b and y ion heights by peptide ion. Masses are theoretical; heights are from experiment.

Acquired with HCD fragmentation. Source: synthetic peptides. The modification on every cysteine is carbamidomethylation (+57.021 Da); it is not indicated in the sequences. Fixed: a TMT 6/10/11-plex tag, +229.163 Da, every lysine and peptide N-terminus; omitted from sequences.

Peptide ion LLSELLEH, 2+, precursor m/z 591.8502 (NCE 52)
156.077: 100 <y1>
285.119: 2 <y2>
343.254: 55 <b1>
456.338: 33 <b2>
543.370: 36 <b3>
672.413: 34 <b4>
785.497: 3 <b5>

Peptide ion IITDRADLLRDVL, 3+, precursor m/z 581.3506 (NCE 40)
132.102: 15 <y1>
231.170: 7 <y2>
343.254: 47 <b1>
414.761: 21 <b5^2>
456.338: 35 <b2>
502.298: 13 <y4>
507.793: 100 <b7^2>
535.819: 43 <y9^2>
557.386: 19 <b3>
564.335: 48 <b8^2>
615.382: 32 <y5>
620.877: 21 <b9^2>
643.857: 6 <y11^2>
672.413: 40 <b4>
700.399: 14 <y12^2>
728.466: 62 <y6>
843.493: 19 <y7>
914.531: 26 <y8>

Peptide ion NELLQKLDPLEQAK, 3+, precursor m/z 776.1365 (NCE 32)
376.276: 2 <y1>
447.313: 2 <y2>
473.256: 2 <b2>
575.371: 5 <y3>
592.874: 5 <b6^2>
649.416: 5 <b7^2>
704.414: 2 <y4>
706.929: 100 <b8^2>
811.998: 2 <b10^2>
876.519: 5 <b11^2>
914.551: 42 <y6>
927.577: 2 <y12^2>
1029.578: 2 <y7>

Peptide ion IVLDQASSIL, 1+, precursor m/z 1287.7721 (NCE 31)
245.186: 1 <y2>
343.254: 48 <b1>
442.323: 49 <b2>
555.407: 29 <b3>
670.434: 100 <b4>
798.492: 51 <b5>
869.529: 49 <b6>
956.561: 30 <b7>
1043.593: 31 <b8>
1156.677: 20 <b9>

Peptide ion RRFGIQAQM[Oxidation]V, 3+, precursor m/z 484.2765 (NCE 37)
118.086: 8 <y1>
265.122: 8 <y2>
271.690: 2 <b2^2>
373.735: 2 <b4^2>
430.277: 7 <b5^2>
494.306: 41 <b6^2>
529.825: 67 <b7^2>
593.854: 100 <b8^2>
667.372: 4 <b9^2>
987.605: 1 <b6>

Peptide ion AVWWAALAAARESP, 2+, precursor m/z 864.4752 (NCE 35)
116.071: 11 <y1>
203.103: 7 <y2>
301.207: 95 <b1>
400.276: 100 <b2>
488.246: 6 <y4>
559.283: 6 <y5>
586.355: 56 <b3>
630.321: 9 <y6>
698.906: 19 <b11^2>
701.358: 12 <y7>
763.427: 11 <b12^2>
772.434: 29 <b4>
806.943: 19 <b13^2>
814.442: 15 <y8>
843.471: 29 <b5>
885.479: 27 <y9>
914.509: 28 <b6>
956.516: 45 <y10>
1027.593: 19 <b7>
1098.630: 10 <b8>
1142.595: 43 <y11>
1169.667: 6 <b9>
1240.704: 4 <b10>
1328.675: 60 <y12>
1427.743: 24 <y13>

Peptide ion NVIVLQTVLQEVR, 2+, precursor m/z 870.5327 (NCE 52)
175.119: 31 <y1>
274.187: 19 <y2>
344.213: 100 <b1>
403.230: 2 <y3>
443.282: 57 <b2>
531.289: 2 <y4>
556.366: 44 <b3>
644.373: 2 <y5>
655.434: 30 <b4>
743.441: 1 <y6>
768.518: 7 <b5>
896.577: 2 <b6>

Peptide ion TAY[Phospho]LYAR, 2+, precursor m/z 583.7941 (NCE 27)
175.119: 100 <y1>
246.156: 43 <y2>
331.218: 19 <b1>
402.255: 9 <b2>
409.219: 6 <y3>
522.303: 8 <y4>
645.285: 18 <b3>
758.369: 42 <b4>
836.370: 19 <y6>
921.432: 56 <b5>
992.469: 61 <b6>

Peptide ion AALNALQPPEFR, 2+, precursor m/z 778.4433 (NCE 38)
175.119: 44 <y1>
301.207: 79 <b1>
322.187: 100 <y2>
372.244: 95 <b2>
451.230: 2 <y3>
485.328: 49 <b3>
548.283: 13 <y4>
599.371: 72 <b4>
645.336: 99 <y5>
670.409: 94 <b5>
773.394: 17 <y6>
783.493: 69 <b6>
886.478: 18 <y7>
911.551: 71 <b7>
957.515: 19 <y8>
1008.604: 1 <b8>
1071.558: 29 <y9>
1184.642: 22 <y10>
1234.699: 4 <b10>
1255.679: 30 <y11>

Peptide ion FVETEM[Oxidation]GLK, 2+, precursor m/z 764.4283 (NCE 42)
376.276: 55 <y1>
377.239: 100 <b1>
476.307: 45 <b2>
489.360: 13 <y2>
546.381: 36 <y3>
605.350: 42 <b3>
706.397: 22 <b4>
835.440: 21 <b5>